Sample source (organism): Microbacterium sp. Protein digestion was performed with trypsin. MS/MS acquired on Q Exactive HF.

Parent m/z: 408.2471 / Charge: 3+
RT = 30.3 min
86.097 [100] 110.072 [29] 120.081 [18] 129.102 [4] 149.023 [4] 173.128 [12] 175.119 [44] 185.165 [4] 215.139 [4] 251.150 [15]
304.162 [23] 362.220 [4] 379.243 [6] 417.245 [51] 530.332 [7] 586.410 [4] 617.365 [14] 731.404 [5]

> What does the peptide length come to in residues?
It has 10 residues.

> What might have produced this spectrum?
KLHLNSLLER 0.99

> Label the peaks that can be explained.
86.10 [Imm-L/I] | 110.07 [Imm-H] | 175.12 [y_1] | 251.15 [int(LH)] | 304.16 [y_2] | 362.22 [b_3-NH3] | 379.24 [b_3] | 417.25 [y_3] | 530.33 [y_4] | 617.37 [y_5] | 731.40 [y_6]

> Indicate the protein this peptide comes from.
Chromosome segregation protein SMC (smc, A0ACD4B1L5, Microbacterium maritypicum), residues 907 to 916.